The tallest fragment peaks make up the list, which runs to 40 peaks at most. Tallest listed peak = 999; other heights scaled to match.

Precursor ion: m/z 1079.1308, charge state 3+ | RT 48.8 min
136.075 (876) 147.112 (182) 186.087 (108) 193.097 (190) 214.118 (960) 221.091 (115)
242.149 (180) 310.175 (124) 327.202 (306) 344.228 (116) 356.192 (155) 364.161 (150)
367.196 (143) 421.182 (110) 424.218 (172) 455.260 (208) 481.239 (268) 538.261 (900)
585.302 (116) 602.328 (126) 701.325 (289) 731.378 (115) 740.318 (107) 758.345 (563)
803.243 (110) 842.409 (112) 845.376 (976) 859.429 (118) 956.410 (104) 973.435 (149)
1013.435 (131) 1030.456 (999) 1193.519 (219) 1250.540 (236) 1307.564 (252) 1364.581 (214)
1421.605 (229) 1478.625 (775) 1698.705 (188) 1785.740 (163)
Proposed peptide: VNIQFEGAGEGYGQSGYGGGGGYGQSGYGGGGYK
Match confidence: near certain
PTMs: none
Monoisotopic mass: 3234.3915 Da
Matched intensity: 95%
Bonds covered: 25 of 33
Identified fragments:
136.075 (876)[immonium Y] 147.112 (182)[y1] 186.087 (108)[GQ internal] 193.097 (190)[GY-CO internal] 214.118 (960)[b2] 221.091 (115)[GY internal]
242.149 (180)[IQ internal] 310.175 (124)[y2] 327.202 (306)[b3] 344.228 (116)[?] 356.192 (155)[NIQ internal] 364.161 (150)[?]
367.196 (143)[y3] 421.182 (110)[?] 424.218 (172)[y4] 455.260 (208)[b4] 481.239 (268)[y5] 538.261 (900)[y6]
585.302 (116)[b5-NH3] 602.328 (126)[b5] 701.325 (289)[y7] 731.378 (115)[b6] 740.318 (107)[?] 758.345 (563)[y8]
803.243 (110)[?] 842.409 (112)[b8-NH3] 845.376 (976)[y9] 859.429 (118)[b8] 956.410 (104)[y10-NH3] 973.435 (149)[y10]
1013.435 (131)[y11-NH3] 1030.456 (999)[y11] 1193.519 (219)[y12] 1250.540 (236)[y13] 1307.564 (252)[y14] 1364.581 (214)[y15]
1421.605 (229)[y16] 1478.625 (775)[y17] 1698.705 (188)[y19] 1785.740 (163)[y20]

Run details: Sample conditions: organism: Brassica napus; material: rapeseed protein isolate; extract: alkaline extraction, acid precipitation, soluble at pH 7.2, ultrafiltration 3 kDa. The peptides come from proteins digested with trypsin. Peptides were fragmented with HCD and the spectra were recorded on Orbitrap Exploris 480.